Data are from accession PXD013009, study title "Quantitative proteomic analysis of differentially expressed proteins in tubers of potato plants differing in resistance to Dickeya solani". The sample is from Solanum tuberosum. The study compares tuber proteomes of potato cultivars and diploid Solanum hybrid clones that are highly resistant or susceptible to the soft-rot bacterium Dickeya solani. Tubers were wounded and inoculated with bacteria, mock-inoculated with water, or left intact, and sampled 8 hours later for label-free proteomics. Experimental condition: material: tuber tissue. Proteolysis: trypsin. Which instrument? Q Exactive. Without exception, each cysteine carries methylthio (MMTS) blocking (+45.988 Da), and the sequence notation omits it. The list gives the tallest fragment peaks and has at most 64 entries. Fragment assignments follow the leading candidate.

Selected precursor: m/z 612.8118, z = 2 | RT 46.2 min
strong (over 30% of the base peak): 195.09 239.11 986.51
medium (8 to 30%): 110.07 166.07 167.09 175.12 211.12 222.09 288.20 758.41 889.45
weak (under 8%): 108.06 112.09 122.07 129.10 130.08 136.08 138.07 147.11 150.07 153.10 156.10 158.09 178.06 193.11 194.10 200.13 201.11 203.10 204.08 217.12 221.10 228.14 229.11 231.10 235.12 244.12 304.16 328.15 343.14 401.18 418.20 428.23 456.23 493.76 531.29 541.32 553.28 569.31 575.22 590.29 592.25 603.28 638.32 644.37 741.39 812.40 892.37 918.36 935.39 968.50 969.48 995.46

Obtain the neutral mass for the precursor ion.
Using (m/z − 1.00728) × 2, the mass is 1223.609 Da.

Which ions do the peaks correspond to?
mz,ion
175.12,y1 +R
304.16,y2 +E
418.20,y3 +N
531.29,y4 +L
644.37,y5 +L
758.41,y6 +N
889.45,y7 +M
986.51,y8 +P
493.76,y8^2
239.11,b2 +TH
158.09,y1-17
401.18,y3-17
741.39,y6-17
968.50,y8-18
969.48,y8-17
553.28,y9-18^2
221.10,b2-18
211.12,a2
228.14,internal NL
235.12,internal HP
343.14,internal PMN
456.23,internal PMNL
569.31,internal PMNLL
110.07,imm(H)
112.09,imm(R-17)

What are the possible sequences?
THPMNLLNER
Confidence: very high, 99%

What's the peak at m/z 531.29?
That's y4 at m/z 531.29, in other words the last 4 residues (LNER), charge 1+.

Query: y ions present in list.
y1, y2, y3, y4, y5, y6, y7 and y8.

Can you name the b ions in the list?
b2.

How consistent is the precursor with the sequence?
That is an error of +0.8 ppm, since the calculated m/z is 612.8113.